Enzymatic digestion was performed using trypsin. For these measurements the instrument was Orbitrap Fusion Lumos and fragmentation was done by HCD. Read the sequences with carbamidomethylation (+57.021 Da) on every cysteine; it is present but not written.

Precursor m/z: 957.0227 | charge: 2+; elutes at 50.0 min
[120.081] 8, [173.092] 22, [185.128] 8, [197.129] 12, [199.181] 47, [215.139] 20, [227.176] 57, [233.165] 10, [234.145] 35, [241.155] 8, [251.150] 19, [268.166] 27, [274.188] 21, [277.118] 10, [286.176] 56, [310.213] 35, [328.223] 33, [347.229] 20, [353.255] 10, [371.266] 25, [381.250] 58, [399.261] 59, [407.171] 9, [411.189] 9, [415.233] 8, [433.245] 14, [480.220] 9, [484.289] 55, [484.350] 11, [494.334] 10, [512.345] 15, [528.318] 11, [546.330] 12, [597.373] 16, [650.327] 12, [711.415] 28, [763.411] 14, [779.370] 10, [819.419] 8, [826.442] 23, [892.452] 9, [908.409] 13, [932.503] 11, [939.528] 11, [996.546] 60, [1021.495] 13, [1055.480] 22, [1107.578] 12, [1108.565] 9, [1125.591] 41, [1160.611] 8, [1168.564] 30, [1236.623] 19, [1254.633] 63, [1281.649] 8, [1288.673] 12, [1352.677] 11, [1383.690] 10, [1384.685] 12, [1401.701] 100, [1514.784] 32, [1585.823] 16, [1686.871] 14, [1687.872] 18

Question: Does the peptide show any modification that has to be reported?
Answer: Negative.

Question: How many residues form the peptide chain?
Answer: It has 17 residues.

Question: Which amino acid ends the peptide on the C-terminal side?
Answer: K, lysine.

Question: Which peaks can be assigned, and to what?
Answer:
234.145  y(2) +SK
347.229  y(3) +I
484.289  y(4) +H
597.373  y(5) +L
711.415  y(6) +N
826.442  y(7) +D
939.528  y(8) +L
996.546  y(9) +G
1125.591  y(10) +E
1254.633  y(11) +E
1401.701  y(12) +F
1514.784  y(13) +L
1585.823  y(14) +A
1686.871  y(15) +T
227.176  b(2) +IL
328.223  b(3) +T
399.261  b(4) +A
512.345  b(5) +L
1107.578  y(10)-H2O
1108.565  y(10)-NH3
1236.623  y(11)-H2O
1383.690  y(12)-H2O
1384.685  y(12)-NH3
310.213  b(3)-H2O
381.250  b(4)-H2O
494.334  b(5)-H2O
199.181  a(2)
371.266  a(4)
484.350  a(5)
173.092  TA internal
185.128  AL internal
197.129  LT-H2O internal
215.139  LT internal
251.150  LH internal
268.166  LTA-H2O internal
277.118  FE internal
286.176  LTA internal
433.245  TALF internal
480.220  DNLH internal
120.081  immonium F
1687.872  y(15) iso1

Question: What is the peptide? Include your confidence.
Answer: ILTALFEEGLDNLHISK (firm)